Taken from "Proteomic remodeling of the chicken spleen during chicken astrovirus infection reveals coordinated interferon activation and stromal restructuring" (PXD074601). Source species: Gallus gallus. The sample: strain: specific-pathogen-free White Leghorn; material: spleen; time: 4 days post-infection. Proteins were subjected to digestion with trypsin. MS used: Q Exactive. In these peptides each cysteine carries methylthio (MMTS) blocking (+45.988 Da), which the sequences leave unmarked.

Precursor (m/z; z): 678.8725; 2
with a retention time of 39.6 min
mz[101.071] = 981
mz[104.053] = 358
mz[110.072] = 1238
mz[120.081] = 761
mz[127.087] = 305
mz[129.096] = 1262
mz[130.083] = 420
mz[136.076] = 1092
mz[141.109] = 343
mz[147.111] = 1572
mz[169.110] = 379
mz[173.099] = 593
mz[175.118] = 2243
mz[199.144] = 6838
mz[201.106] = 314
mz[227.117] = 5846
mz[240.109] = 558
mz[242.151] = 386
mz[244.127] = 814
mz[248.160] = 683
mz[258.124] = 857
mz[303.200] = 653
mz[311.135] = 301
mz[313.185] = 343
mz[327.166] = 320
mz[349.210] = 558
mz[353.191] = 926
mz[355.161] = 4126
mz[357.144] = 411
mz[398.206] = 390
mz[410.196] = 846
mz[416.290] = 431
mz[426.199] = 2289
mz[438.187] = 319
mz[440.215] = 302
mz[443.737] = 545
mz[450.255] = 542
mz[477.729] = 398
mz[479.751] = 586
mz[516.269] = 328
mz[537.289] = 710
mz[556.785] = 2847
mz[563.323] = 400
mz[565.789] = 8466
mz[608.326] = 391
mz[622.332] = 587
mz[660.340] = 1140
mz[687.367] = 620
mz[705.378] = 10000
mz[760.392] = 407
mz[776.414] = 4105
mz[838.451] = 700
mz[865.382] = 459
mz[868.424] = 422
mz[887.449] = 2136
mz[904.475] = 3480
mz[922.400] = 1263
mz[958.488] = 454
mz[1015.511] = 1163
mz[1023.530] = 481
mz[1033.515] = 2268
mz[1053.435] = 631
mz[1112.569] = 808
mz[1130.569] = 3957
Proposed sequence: ILPEQAPASTTTK - secure
Chemical formula: C59H101N15O21; Theoretical neutral mass: 1355.7296 Da; Protein's organism: Gallus gallus; Precursor neutral mass: 1355.730 Da; Termini: one end was not made by the enzyme
Matched peaks: 705.378 [y7]; 565.789 [y11 2+]; 355.161 [int(PEQ)]; 776.414 [y8]; 1130.569 [y11]; 904.475 [y9]; 556.785 [y11-H2O 2+]; 426.199 [int(PEQA)]; 1033.515 [y10]; 887.449 [y9-NH3]; 147.111 [y1]; 1015.511 [y10-H2O]; 101.071 [immonium Q]; 353.191 [y7 2+]; 1112.569 [y11-H2O]; 537.289 [y5]; 248.160 [y2]; 687.367 [y7-H2O]; 622.332 [y12 2+]; 349.210 [y3]; 443.737 [y9-H2O 2+]; 450.255 [y4]; 563.323 [b5-H2O]; 608.326 [y6]; 327.166 [int(APAS)]